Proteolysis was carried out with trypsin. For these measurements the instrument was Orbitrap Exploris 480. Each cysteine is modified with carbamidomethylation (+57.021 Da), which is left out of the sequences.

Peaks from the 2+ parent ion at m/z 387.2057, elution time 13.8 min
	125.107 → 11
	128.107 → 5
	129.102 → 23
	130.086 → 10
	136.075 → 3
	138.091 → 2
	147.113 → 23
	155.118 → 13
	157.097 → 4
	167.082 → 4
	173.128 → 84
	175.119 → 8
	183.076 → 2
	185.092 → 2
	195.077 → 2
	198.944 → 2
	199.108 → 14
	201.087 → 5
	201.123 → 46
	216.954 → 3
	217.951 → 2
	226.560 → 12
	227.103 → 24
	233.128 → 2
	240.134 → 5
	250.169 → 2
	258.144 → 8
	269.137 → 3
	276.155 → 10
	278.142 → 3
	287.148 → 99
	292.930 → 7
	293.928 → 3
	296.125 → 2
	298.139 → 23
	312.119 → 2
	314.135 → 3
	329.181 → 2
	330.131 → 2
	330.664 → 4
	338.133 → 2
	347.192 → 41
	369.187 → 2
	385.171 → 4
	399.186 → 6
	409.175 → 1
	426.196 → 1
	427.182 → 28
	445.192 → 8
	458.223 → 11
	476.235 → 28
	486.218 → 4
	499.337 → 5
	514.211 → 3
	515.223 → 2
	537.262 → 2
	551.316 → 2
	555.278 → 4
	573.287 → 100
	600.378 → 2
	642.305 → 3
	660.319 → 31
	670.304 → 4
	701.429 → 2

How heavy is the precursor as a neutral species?
It is 772.397 Da, since (m/z − 1.00728) × 2 gives that value.

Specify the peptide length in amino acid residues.
7 residues.

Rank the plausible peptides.
LSPEAEK
Posterior probability: 0.99
Competing matches: none

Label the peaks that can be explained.
147.11 y1; 276.16 y2; 347.19 y3; 476.24 y4; 573.29 y5; 287.15 y5^2; 660.32 y6; 330.66 y6^2; 201.12 b2; 129.10 y1-H2O; 130.09 y1-NH3; 258.14 y2-H2O; 329.18 y3-H2O; 458.22 y4-H2O; 555.28 y5-H2O; 278.14 y5-H2O^2; 642.31 y6-H2O; 173.13 a2; 157.10 internal SP-CO; 167.08 internal SP-H2O; 183.08 internal EA-H2O; 185.09 internal SP; 199.11 internal PE-CO; 201.09 internal EA; 227.10 internal PE; 296.13 internal SPE-H2O; 298.14 internal PEA; 312.12 internal EAE-H2O; 314.14 internal SPE; 330.13 internal EAE; 385.17 internal SPEA; 427.18 internal PEAE

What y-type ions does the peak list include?
y1, y2, y3, y4, y5 and y6.

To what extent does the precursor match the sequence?
The computed m/z is 387.2056; the error is therefore +0.2 ppm.

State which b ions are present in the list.
b2.

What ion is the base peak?
Peak m/z 573.287 -> y5: the last 5 residues (PEAEK), charge 1+.